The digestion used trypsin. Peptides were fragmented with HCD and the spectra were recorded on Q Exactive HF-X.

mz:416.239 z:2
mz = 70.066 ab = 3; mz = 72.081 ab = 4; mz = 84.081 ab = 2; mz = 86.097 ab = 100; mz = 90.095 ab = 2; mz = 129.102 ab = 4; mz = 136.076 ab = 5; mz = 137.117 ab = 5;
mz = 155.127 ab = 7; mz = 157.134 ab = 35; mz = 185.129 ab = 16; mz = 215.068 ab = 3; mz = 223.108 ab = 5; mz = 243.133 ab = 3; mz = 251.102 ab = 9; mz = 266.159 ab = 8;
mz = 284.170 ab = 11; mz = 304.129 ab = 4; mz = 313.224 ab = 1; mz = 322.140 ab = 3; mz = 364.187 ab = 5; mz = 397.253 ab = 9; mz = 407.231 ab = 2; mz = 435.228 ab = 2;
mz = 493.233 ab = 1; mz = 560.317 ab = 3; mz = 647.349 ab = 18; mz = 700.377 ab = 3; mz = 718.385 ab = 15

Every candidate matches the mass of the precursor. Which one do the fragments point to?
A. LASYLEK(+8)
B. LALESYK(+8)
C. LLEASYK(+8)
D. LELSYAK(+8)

Candidate A.

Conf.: 99%
Annotation: 155.127 = y1 +K(+8); 284.170 = y2 +E; 397.253 = y3 +L; 560.317 = y4 +Y; 647.349 = y5 +S; 718.385 = y6 +A; 185.129 = b2 +LA; 435.228 = b4 +SY; 137.117 = y1-18; 266.159 = y2-18; 700.377 = y6-18; 157.134 = a2; 407.231 = precursor-18^2+; 223.108 = internal SY-28; 243.133 = internal LE; 251.102 = internal SY; 304.129 = internal ASY-18; 322.140 = internal ASY; 364.187 = internal SYL; 493.233 = internal SYLE; 86.097 = imm L/I; 136.076 = imm Y